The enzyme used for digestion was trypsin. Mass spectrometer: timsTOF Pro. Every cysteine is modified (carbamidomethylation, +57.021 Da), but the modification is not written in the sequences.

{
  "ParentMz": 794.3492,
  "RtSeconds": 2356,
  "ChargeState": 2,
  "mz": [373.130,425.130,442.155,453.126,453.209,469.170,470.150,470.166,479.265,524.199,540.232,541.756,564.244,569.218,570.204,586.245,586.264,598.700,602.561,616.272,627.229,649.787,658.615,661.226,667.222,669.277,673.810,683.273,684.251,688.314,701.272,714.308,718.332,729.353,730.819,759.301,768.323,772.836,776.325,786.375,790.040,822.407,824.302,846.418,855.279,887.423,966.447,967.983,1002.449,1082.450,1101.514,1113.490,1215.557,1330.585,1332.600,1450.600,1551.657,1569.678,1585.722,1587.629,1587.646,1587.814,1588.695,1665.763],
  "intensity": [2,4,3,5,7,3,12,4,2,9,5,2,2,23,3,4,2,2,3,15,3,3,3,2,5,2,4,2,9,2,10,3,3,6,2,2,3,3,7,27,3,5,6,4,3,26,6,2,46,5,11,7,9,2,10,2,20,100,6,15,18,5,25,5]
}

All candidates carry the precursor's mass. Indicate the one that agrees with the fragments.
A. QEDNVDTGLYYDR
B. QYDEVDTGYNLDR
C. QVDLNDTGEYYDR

QEDNVDTGLYYDR, listed as A. The matched b and y ions number 12 for A, 0 for B and 3 for C.

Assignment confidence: very high, 99%
Annotated peaks: 373.130 is b3; 453.209 is y3; 469.170 is b4-H2O; 470.150 is b4-NH3; 569.218 is b5-NH3; 586.245 is b5; 616.272 is y4; 684.251 is b6-NH3; 701.272 is b6; 729.353 is y5; 786.375 is y6; 887.423 is y7; 1002.449 is y8; 1101.514 is y9; 1215.557 is y10; 1330.585 is y11